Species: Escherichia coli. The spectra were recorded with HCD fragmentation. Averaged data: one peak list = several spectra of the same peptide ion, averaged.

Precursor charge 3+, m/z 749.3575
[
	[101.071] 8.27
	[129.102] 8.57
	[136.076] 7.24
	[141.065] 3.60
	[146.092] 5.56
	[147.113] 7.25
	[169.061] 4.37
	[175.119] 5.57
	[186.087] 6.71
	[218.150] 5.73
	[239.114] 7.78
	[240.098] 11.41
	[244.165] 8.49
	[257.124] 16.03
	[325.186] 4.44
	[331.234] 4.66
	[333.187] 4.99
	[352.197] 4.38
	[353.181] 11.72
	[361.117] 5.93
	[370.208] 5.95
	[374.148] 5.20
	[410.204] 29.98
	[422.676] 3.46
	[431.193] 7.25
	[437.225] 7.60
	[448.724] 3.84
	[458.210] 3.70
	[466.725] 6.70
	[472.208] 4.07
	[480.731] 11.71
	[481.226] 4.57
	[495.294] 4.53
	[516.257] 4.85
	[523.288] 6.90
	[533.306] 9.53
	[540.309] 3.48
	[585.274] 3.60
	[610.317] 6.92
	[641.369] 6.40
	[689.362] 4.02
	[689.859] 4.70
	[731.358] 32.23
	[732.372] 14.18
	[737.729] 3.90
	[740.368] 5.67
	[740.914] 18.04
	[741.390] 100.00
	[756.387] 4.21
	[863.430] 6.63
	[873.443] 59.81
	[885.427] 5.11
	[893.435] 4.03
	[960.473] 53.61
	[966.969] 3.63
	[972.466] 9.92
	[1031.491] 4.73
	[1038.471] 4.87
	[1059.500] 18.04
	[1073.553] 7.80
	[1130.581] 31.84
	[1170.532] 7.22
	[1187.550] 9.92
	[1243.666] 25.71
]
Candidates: {"ANQM[+15.9949]RPM[+15.9949]VVQSSEDFYLAK": "high, 99%"}
Calculated mass: 2245.0507 Da
Explained intensity: 29%
Bond coverage: 14 of 18
Protein: Beta-barrel assembly-enhancing protease (bepA, P66948)
Position in protein: 260-278
Organism: Escherichia coli
Fragment ions:
[
	[101.071] 8.27 immonium Q
	[129.102] 8.57 y1-H2O
	[136.076] 7.24 immonium Y
	[141.065] 3.60 ?
	[146.092] 5.56 ?
	[147.113] 7.25 y1
	[169.061] 4.37 b2-NH3
	[175.119] 5.57 ?
	[186.087] 6.71 b2
	[218.150] 5.73 y2
	[239.114] 7.78 ?
	[240.098] 11.41 ?
	[244.165] 8.49 ?
	[257.124] 16.03 ?
	[325.186] 4.44 ?
	[331.234] 4.66 y3
	[333.187] 4.99 ?
	[352.197] 4.38 ?
	[353.181] 11.72 ?
	[361.117] 5.93 ?
	[370.208] 5.95 ?
	[374.148] 5.20 ?
	[410.204] 29.98 ?
	[422.676] 3.46 b7-NH3(2+)
	[431.193] 7.25 b7(2+)
	[437.225] 7.60 ?
	[448.724] 3.84 ?
	[458.210] 3.70 ?
	[466.725] 6.70 ?
	[472.208] 4.07 b8-NH3(2+)
	[480.731] 11.71 b8(2+)
	[481.226] 4.57 b8(2+) iso1
	[495.294] 4.53 ?
	[516.257] 4.85 ?
	[523.288] 6.90 ?
	[533.306] 9.53 ?
	[540.309] 3.48 ?
	[585.274] 3.60 b10-H2O(2+)
	[610.317] 6.92 ?
	[641.369] 6.40 y5
	[689.362] 4.02 ?
	[689.859] 4.70 ?
	[731.358] 32.23 ?
	[732.372] 14.18 ?
	[737.729] 3.90 ?
	[740.368] 5.67 ?
	[740.914] 18.04 ?
	[741.390] 100.00 ?
	[756.387] 4.21 y6
	[863.430] 6.63 ?
	[873.443] 59.81 ?
	[885.427] 5.11 y7
	[893.435] 4.03 y15(2+)
	[960.473] 53.61 b8
	[966.969] 3.63 y16(2+)
	[972.466] 9.92 y8
	[1031.491] 4.73 ?
	[1038.471] 4.87 ?
	[1059.500] 18.04 b9
	[1073.553] 7.80 ?
	[1130.581] 31.84 ?
	[1170.532] 7.22 b10-NH3
	[1187.550] 9.92 b10
	[1243.666] 25.71 ?
]